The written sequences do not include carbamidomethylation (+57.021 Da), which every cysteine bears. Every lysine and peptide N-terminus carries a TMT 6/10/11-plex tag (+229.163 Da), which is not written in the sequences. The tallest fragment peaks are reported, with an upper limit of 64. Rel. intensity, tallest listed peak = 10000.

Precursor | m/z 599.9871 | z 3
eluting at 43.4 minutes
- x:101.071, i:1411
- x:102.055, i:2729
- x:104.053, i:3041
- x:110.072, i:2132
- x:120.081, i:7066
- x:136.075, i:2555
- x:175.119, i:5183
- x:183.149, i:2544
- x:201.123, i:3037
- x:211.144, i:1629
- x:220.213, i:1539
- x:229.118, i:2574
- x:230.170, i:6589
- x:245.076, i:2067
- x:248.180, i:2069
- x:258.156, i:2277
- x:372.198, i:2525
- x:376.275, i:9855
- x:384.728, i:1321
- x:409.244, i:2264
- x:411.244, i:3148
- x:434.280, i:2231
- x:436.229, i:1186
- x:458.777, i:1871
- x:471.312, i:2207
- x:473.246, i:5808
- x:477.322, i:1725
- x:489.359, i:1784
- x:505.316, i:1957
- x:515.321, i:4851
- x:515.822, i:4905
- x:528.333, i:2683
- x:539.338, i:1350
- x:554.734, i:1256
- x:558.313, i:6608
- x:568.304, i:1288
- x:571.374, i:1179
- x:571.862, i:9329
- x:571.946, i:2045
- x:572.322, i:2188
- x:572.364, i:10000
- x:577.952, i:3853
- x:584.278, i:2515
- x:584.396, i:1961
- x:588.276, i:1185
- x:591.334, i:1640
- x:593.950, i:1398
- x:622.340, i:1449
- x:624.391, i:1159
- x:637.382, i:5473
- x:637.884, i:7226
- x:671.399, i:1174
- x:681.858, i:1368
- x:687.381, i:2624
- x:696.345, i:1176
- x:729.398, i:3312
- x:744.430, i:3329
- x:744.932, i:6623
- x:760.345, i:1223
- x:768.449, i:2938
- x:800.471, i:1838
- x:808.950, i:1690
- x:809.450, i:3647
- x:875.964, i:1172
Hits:
1) LAAEDPVIFM[Oxidation]YQR (confidence 0.90)
Modifications: oxidation on M10
Chemical formula: C79[13C]4H129N18[15N]O23S
Bonds covered: 3 of 12
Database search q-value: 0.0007
Measured neutral mass: 1796.939 Da
Peak annotations: imm. Q at 101.071, imm. E at 102.055, imm. M at 104.053, imm. F at 120.081, imm. Y at 136.075, y1 at 175.119, whole tag at 230.170, y9-NH3²⁺ at 584.278, y5-CH4SO at 696.345, b5 at 729.398, y5 at 760.345

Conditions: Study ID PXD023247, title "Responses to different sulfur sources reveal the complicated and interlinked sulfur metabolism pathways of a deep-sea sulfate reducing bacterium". This sample is of Oceanidesulfovibrio marinus origin. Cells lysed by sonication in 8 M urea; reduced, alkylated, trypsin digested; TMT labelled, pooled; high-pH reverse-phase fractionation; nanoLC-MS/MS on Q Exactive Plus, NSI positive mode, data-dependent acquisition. The sample: run type: fraction series; strain: CS1; material: cells. Digestion protease: trypsin. Which instrument and fragmentation? Q Exactive Plus and HCD.